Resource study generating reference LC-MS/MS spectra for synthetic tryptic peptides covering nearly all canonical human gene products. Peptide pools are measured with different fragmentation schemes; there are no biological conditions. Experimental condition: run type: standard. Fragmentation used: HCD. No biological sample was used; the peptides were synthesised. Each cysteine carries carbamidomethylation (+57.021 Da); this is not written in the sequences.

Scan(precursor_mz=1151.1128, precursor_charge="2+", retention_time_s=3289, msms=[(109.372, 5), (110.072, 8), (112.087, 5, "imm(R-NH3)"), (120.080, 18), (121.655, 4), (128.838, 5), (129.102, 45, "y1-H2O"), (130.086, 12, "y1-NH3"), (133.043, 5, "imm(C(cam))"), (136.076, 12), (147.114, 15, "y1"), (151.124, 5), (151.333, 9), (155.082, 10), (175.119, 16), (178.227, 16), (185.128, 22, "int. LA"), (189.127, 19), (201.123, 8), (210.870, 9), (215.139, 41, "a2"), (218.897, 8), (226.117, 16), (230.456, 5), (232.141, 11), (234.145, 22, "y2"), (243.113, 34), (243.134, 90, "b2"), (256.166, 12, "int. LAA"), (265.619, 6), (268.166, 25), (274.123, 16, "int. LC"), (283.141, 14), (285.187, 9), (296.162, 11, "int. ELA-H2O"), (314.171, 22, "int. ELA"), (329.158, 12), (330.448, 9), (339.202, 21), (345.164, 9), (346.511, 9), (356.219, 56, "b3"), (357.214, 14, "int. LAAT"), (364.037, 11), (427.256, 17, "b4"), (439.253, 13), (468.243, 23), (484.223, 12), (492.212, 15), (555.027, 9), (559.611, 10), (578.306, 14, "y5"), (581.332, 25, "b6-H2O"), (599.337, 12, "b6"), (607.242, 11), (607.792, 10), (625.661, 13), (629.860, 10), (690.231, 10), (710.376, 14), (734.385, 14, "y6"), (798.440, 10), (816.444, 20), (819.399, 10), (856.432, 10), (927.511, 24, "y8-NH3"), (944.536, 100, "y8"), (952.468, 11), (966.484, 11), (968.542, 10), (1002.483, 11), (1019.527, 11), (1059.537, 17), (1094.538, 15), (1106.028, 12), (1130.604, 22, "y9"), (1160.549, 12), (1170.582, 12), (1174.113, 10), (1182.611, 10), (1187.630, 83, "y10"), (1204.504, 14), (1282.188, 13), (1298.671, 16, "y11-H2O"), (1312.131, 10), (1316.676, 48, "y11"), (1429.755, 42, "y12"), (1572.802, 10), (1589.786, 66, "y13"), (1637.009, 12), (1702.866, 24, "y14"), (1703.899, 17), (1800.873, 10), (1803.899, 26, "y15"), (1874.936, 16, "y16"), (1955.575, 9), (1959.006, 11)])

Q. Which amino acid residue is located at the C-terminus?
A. Lysine [K].

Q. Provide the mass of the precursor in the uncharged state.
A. M = (m/z − 1.00728) × 2 = 2300.211 Da.

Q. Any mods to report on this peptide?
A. No reportable modification.

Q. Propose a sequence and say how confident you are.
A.
1. IELAATLCLEGWPLRCLASK: 0.99